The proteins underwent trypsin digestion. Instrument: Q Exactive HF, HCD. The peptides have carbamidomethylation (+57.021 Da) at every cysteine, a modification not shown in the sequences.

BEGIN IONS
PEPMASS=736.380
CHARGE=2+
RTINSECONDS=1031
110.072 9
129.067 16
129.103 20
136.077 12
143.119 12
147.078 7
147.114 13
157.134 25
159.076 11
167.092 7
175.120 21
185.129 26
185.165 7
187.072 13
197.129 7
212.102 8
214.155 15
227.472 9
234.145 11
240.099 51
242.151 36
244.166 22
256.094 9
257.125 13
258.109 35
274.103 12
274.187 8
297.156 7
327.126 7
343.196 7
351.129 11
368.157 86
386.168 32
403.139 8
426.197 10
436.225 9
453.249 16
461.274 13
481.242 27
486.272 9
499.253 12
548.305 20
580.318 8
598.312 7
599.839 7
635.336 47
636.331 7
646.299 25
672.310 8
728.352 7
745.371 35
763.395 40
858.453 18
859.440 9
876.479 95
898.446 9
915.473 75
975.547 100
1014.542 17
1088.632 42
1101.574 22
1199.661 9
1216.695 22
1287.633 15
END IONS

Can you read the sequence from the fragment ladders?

The precursor appears at m/z 736.380 with charge 2+; its neutral mass is 1470.745 Da.

From a start of water plus a proton (19.018), the y ions read from the C-terminal end:
y1 147.114: +128.096 = K
y2 244.166: +97.052 = P
y4 486.272: +242.106 = maybe N + Q; order not shown
y5 646.299: +160.027 = C(+57.02)
y6 745.371: +99.072 = V
y7 858.453: +113.082 = L/I
y8 915.473: +57.020 = G
y9 1014.542: +99.069 = V
y10 1101.574: +87.032 = S
y12 1287.633: +186.059 = maybe A + D, or E + G; order not shown
Delta mass, final y ion to intact peptide (MH+): 184.12 = maybe A + L/I; order not shown

Reading from the N-terminal end, the b series starts at a proton (1.007):
b2 185.129: +184.122 = maybe A + L/I; order not shown
b3 242.151: +57.022 = G

Between the cleavages of b 242.151 and y 1101.574, by the precursor mass: 129.03 = E

Reading, N- to C-terminus: [184.122 Da]GESVGLVC[242.106 Da]PK (unresolved stretches are given as masses). I and L are not distinguished.

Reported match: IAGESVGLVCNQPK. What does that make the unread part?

184.122 = IA (calculated 184.121)
242.106 = NQ (calculated 242.102)
The peptide's calculated mass is 1470.750 Da.

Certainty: 0.99
Fragment assignments:
y(1)-H2O: 129.10
y(1): 147.11
a(2): 157.13
b(2): 185.13
a(3): 214.16
internal-AGE-H2O: 240.10
b(3): 242.15
y(2): 244.17
internal-GES-H2O: 256.09
internal-AGE: 258.11
internal-GES: 274.10
internal-CNQ: 403.14
y(4): 486.27
y(5): 646.30
y(6): 745.37
y(7): 858.45
y(8)-NH3: 898.45
y(8): 915.47
y(9): 1014.54
y(10): 1101.57
y(12): 1287.63